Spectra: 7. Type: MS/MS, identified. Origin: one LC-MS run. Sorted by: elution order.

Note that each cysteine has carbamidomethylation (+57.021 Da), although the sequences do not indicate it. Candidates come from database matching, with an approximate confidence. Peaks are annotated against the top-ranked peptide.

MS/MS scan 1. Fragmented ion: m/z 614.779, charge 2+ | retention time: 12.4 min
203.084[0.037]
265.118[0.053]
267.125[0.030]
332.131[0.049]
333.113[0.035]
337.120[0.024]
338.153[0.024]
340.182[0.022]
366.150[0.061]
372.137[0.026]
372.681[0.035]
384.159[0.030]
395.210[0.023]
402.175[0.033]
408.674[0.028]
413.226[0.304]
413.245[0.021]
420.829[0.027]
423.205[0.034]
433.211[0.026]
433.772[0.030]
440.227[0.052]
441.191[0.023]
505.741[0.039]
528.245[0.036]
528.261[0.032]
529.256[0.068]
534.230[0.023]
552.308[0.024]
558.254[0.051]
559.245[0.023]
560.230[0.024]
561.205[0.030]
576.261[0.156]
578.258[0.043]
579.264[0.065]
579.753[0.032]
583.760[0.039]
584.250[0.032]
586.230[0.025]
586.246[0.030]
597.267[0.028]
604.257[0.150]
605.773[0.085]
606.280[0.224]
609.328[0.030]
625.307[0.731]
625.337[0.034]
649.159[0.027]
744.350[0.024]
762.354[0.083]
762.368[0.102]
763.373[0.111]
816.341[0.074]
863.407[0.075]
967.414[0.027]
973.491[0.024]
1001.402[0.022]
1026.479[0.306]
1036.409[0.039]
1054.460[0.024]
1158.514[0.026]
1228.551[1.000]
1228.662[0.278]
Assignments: {"y3": 413.226, "y5": 625.307, "y6": 762.368, "y7": 863.407, "y8": 1026.479, "y9²⁺": 579.264, "b2": 203.084, "b3": 366.150, "b5": 604.257, "b7": 816.341, "b7²⁺": 408.674, "y6-H2O": 744.350, "y6-H2O²⁺": 372.681, "y7-H2O²⁺": 423.205, "b5-H2O": 586.246, "a3": 338.153, "a5": 576.261, "precursor-H2O²⁺": 605.773, "precursor": 1228.551, "YT internal": 265.118, "YTH internal": 402.175}
Top hit: AMYTHPDHTR
Reliability: confident, 99%
Next best: n/a
Molecular formula: C52H77N17O16S
Monoisotopic mass: 1227.5455 Da
Cleavages seen: 6 of 9
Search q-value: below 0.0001
Protein: Acetyltransferase (CCNA_01147, A0A0H3C785)
Taxon: Caulobacter vibrioides

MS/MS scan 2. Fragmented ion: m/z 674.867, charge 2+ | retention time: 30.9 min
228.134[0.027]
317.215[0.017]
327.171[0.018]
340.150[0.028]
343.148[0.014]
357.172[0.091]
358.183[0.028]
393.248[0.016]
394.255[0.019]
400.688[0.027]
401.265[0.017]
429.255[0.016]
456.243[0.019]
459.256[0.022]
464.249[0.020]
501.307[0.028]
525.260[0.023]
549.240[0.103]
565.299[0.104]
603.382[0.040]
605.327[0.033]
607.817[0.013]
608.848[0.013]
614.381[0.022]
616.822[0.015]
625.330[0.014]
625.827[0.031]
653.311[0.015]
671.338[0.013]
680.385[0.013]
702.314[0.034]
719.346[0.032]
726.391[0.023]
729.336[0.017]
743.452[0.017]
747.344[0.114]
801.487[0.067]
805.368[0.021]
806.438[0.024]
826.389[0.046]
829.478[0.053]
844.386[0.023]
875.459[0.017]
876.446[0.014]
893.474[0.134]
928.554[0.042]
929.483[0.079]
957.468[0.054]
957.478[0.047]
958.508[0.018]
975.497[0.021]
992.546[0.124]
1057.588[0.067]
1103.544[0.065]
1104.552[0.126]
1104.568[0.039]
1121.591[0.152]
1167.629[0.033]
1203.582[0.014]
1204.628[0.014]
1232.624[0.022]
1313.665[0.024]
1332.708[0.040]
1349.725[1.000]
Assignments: {"y3": 317.215, "y4": 464.249, "y5": 565.299, "y7": 806.438, "y8": 893.474, "y9": 992.546, "y10": 1121.591, "y11²⁺": 625.330, "b2": 228.134, "b3": 357.172, "b4": 456.243, "b6": 671.338, "y8-CH4SO": 829.478, "y8-H2O": 875.459, "y8-NH3": 876.446, "y10-CH4SO": 1057.588, "y10-NH3": 1104.568, "y11-NH3": 1232.624, "y11-NH3²⁺": 616.822, "b3-NH3": 340.150, "b5-H2O": 525.260}
Top hit: VQEVSQITM[+15.9949]GLK
Reliability: fairly confident, 90%
Next best: n/a
Molecular formula: C57H101N15O20S
Monoisotopic mass: 1347.7068 Da
Cleavages seen: 9 of 11
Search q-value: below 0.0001
Protein: Replicative DNA helicase (CCNA_01737, A0A0H3C7A8)
Taxon: Caulobacter vibrioides

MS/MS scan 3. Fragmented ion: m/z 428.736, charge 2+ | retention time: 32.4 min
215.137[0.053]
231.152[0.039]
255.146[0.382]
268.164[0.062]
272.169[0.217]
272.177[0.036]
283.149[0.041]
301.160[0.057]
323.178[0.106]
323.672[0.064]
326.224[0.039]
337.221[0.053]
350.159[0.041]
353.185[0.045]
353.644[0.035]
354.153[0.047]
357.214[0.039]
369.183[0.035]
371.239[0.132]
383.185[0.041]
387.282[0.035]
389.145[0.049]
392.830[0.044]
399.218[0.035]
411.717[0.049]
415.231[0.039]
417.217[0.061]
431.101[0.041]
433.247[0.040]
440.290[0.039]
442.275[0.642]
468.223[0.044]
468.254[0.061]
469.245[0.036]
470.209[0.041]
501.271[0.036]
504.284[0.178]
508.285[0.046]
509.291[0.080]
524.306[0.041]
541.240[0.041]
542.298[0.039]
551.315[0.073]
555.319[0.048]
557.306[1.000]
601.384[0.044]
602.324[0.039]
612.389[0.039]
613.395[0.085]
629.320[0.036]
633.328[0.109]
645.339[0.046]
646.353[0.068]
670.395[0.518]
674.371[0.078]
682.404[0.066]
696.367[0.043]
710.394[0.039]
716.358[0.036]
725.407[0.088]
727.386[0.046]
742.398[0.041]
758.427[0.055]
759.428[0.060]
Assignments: {"y2": 272.169, "y3": 371.239, "y4": 442.275, "y5": 557.306, "y6": 670.395, "y2-NH3": 255.146, "b4-H2O": 468.223, "a2": 272.177, "AVP internal": 268.164}
Top hit: WLDAVPR
Reliability: confident, 99%
Next best: n/a
Molecular formula: C40H61N11O10
Monoisotopic mass: 855.4603 Da
Cleavages seen: 5 of 6
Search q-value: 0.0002
Protein: Glycerol kinase (glpK, A0A0H3C917)
Taxon: Caulobacter vibrioides

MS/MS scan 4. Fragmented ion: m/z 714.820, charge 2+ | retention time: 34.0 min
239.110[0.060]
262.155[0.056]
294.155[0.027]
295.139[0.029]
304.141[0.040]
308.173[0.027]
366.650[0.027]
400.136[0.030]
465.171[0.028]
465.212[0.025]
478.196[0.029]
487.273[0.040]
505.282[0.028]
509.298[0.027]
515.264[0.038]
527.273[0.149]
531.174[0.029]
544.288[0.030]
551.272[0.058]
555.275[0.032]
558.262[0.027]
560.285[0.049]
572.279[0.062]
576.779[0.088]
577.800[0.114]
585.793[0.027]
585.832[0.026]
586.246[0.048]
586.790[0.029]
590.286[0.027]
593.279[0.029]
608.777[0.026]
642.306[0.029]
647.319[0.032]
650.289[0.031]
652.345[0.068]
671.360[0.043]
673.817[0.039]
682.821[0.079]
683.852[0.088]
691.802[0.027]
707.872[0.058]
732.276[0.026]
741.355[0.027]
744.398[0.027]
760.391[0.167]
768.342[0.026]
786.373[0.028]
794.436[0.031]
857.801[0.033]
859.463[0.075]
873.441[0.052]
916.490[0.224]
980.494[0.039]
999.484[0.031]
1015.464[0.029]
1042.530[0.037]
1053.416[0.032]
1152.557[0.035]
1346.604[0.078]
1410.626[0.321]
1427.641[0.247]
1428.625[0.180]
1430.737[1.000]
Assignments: {"y4": 505.282, "y5": 652.345, "y9": 1152.557, "y9²⁺": 576.779, "y10²⁺": 650.289, "b4-CH4SO": 465.171, "b8-H2O": 1053.416, "precursor-CH4SO²⁺": 682.821, "precursor": 1428.625}
Top hit: EM[+15.9949]HDTFFFNPK
Reliability: fairly confident, 90%
Next best: n/a
Molecular formula: C66H89N15O19S
Monoisotopic mass: 1427.6180 Da
Cleavages seen: 4 of 10
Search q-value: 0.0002
Protein: Phenylalanine--tRNA ligase alpha subunit (pheS, B8H307)
Taxon: Caulobacter vibrioides

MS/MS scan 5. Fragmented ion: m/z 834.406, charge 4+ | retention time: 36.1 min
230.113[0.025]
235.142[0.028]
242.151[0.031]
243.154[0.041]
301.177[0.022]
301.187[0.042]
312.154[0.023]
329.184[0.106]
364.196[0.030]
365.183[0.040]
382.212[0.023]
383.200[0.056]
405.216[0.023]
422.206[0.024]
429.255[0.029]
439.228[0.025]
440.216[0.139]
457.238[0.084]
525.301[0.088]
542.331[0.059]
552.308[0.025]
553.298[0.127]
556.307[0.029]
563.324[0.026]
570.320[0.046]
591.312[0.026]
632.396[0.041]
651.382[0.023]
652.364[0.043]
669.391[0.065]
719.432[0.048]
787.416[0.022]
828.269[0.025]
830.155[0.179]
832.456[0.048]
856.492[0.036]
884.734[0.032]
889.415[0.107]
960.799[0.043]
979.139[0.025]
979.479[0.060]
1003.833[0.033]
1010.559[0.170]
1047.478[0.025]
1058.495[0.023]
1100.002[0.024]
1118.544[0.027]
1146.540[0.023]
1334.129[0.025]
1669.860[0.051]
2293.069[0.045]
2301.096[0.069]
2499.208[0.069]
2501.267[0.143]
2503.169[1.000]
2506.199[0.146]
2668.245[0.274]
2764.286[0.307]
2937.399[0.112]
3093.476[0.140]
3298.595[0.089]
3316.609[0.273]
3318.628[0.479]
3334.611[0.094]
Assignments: {"y6": 632.396, "y7": 719.432, "y8": 856.492, "y10": 1010.559, "y21²⁺": 1146.540, "y23": 2503.169, "y24³⁺": 889.415, "y27³⁺": 979.139, "y29": 3093.476, "b2": 242.151, "b3": 329.184, "b5": 457.238, "b6": 570.320, "b7": 669.391, "b8": 832.456, "b3-NH3": 312.154, "b4-H2O": 382.212, "b4-NH3": 383.200, "b5-H2O": 439.228, "b5-NH3": 440.216, "b6-H2O": 552.308, "b6-NH3": 553.298, "b7-H2O": 651.382, "b7-NH3": 652.364, "a3": 301.187, "a6": 542.331, "precursor-NH3⁴⁺": 830.155, "precursor": 3334.611, "y27³⁺ iso1": 979.479}
Top hit: QLSAGIVYPNGYQSHAFTETCPGHSTLLTGK
Reliability: fairly confident, 90%
Next best: n/a
Molecular formula: C147H224N40O47S
Monoisotopic mass: 3333.6088 Da
Cleavages seen: 12 of 30
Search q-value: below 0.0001
Protein: Alkaline phosphatase (CCNA_02545, A0A0H3CCE1)
Taxon: Caulobacter vibrioides

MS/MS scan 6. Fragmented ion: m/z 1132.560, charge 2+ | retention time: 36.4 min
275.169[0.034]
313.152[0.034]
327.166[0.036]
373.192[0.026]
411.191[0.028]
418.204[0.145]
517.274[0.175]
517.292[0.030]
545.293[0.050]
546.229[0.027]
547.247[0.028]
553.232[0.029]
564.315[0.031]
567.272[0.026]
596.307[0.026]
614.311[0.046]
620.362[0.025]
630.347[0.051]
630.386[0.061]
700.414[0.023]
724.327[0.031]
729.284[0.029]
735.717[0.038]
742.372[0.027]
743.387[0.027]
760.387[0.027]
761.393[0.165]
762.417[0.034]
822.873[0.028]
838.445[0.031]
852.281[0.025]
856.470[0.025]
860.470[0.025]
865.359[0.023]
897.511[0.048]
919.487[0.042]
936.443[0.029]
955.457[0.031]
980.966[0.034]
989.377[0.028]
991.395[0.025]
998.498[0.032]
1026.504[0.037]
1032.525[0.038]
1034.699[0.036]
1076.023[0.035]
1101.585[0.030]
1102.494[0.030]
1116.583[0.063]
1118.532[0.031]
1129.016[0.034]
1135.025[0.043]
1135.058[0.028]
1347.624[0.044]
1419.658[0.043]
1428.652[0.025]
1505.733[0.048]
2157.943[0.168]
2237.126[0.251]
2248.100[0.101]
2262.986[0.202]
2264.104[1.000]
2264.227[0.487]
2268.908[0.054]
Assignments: {"y3": 418.204, "y4": 517.274, "y6": 761.393, "y7": 860.470, "y11": 1116.583, "y21²⁺": 1076.023, "b6": 545.293, "b8": 760.387, "b14": 1347.624, "y6-H2O": 743.387, "y19-H2O²⁺": 980.966, "b7-H2O": 614.311, "b8-H2O": 742.372, "precursor": 2264.104}
Top hit: LTAATSSQICDGAAGVMIVNER
Reliability: fairly confident, 90%
Next best: n/a
Molecular formula: C92H158N28O34S2
Monoisotopic mass: 2263.0937 Da
Cleavages seen: 9 of 21
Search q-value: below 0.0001
Protein: 3-ketoacyl-CoA thiolase (CCNA_00820, A0A0H3C6D4)
Taxon: Caulobacter vibrioides

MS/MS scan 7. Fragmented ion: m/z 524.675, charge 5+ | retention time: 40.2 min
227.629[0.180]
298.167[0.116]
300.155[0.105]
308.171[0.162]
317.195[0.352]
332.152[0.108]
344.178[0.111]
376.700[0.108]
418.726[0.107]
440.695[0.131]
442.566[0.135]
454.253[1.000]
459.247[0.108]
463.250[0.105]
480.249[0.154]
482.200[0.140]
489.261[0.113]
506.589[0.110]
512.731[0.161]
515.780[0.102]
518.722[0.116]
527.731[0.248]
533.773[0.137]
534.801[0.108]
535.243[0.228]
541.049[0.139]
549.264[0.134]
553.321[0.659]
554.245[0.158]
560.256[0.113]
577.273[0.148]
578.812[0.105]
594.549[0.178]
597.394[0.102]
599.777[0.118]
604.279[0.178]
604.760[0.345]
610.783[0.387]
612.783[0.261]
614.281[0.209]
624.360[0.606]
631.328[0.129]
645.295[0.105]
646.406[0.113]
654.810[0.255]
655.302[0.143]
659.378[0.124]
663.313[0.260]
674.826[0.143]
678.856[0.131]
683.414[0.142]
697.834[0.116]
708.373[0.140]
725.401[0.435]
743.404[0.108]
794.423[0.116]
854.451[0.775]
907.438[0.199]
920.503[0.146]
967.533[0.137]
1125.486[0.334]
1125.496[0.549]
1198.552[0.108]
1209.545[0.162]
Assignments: {"y3": 317.195, "y4": 454.253, "y4²⁺": 227.629, "y5": 553.321, "y6": 624.360, "y7": 725.401, "y8": 854.451, "y9": 967.533, "y10²⁺": 534.801, "b11²⁺": 577.273, "b12²⁺": 612.783, "b13²⁺": 663.313, "y7-NH3": 708.373, "y8-H2O²⁺": 418.726, "b12-NH3²⁺": 604.279, "AVH internal": 308.171}
Top hit: VTGSDAHDRVDATIITLETAVHAAR
Reliability: fairly confident, 90%
Next best: n/a
Molecular formula: C110H183N35O39
Monoisotopic mass: 2618.3412 Da
Cleavages seen: 11 of 24
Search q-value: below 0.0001
Protein: Host cell attachment protein (CCNA_02604, A0A0H3CAZ2)
Taxon: Caulobacter vibrioides

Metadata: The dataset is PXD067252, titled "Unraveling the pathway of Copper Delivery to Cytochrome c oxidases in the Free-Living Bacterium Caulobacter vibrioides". The biological source of the sample is Caulobacter vibrioides NA1000. The study examines how Caulobacter vibrioides delivers copper to its aa3-type and cbb3-type cytochrome c oxidases, including the roles of the FixI ATPase, the PccA chaperone, CtaG and the outer membrane receptor TccA. Label-free proteomics compared whole-cell proteomes of wild type and Cu-trafficking or oxidase mutants, and of cells grown aerobically or microaerobically in PYE medium. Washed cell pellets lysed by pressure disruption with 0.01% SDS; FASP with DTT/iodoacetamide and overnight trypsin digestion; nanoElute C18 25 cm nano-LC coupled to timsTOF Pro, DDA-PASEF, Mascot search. Conditions of this sample: strain: NA1000; material: whole cells. The digesting enzyme was trypsin. The data come from timsTOF Pro.